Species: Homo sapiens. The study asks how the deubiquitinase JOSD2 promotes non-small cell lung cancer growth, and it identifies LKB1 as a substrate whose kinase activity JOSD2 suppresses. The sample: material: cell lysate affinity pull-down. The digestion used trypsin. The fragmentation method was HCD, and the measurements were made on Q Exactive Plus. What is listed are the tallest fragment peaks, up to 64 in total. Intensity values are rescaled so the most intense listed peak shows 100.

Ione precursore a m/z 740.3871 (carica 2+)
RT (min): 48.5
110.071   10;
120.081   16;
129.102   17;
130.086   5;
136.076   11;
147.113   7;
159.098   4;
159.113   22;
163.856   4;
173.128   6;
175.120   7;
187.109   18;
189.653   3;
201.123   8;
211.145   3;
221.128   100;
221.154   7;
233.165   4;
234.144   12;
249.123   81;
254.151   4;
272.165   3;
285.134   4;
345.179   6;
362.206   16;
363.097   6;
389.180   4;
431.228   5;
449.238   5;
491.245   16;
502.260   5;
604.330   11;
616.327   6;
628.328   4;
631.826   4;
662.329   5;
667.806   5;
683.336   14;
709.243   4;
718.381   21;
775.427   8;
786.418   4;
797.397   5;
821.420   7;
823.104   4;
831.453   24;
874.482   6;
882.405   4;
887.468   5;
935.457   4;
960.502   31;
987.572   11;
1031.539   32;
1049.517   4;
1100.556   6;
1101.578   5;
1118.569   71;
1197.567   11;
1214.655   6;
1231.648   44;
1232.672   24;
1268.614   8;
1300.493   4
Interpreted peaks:
147.11  y_1 +K
234.14  y_2 +S
491.25  y_4 +EQ
604.33  y_5 +L
718.38  y_6 +N
831.45  y_7 +L
960.50  y_8 +E
1031.54  y_9 +A
1231.65  y_11 +LS
616.33  y_11++
249.12  b_2 +TF
362.21  b_3 +L
449.24  b_4 +S
1118.57  b_10
129.10  y_1-H2O
130.09  y_1-NH3
345.18  y_3-NH3
431.23  b_4-H2O
502.26  b_5-H2O
1100.56  b_10-H2O
221.13  a_2
173.13  int LS-CO
201.12  int LS
120.08  imm. F
Best hit: TFLSAELNLEQSK (confidence 99%)
PTMs: none | Chemical formula: C65H106N16O23 | Theoretical neutral mass: 1478.7617 Da | Mass error: -1.4 ppm | Bond coverage: 11 of 12 | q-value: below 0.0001 | Precursor neutral mass: 1478.760 Da